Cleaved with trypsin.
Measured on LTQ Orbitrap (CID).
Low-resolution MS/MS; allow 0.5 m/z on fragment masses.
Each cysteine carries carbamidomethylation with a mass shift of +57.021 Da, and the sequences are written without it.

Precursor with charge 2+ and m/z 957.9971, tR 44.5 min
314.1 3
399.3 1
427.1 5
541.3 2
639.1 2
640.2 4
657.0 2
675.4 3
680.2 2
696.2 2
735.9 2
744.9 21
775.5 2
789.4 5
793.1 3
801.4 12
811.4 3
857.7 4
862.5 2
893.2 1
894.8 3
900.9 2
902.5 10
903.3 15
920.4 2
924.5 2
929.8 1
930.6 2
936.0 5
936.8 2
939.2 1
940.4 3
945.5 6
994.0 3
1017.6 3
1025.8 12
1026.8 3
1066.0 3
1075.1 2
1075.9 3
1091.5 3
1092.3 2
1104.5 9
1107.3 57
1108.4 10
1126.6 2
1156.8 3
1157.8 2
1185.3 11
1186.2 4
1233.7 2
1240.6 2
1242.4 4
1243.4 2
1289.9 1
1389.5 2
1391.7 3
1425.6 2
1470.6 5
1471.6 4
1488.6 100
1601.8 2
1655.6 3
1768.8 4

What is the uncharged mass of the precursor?
Neutral mass = 2 × (m/z − 1.00728) = 1913.980 Da.

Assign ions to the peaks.
y6+ 675.4; y7+ 789.4; y8+ 902.5; y9+ 1017.6; y10+ 1104.5; y12+ 1391.7; y12++ 696.2; y13+ 1488.6; y13++ 744.9; y14++ 801.4; b3+ 314.1; b4+ 427.1; b7+ 811.4; b10+ 1126.6; b11+ 1240.6; b13+ 1425.6; b15+ 1655.6; b16+ 1768.8; y13-H2O+ 1470.6; y13-H2O++ 735.9

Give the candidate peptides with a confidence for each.
1. SILIPTWSDINGQDDIK	99%

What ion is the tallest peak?
m/z 1488.6 is identified as y13+, representing the last 13 residues (PTWSDINGQDDIK), charge 1+.

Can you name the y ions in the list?
y6, y7, y8, y9, y10, y12, y13 and y14.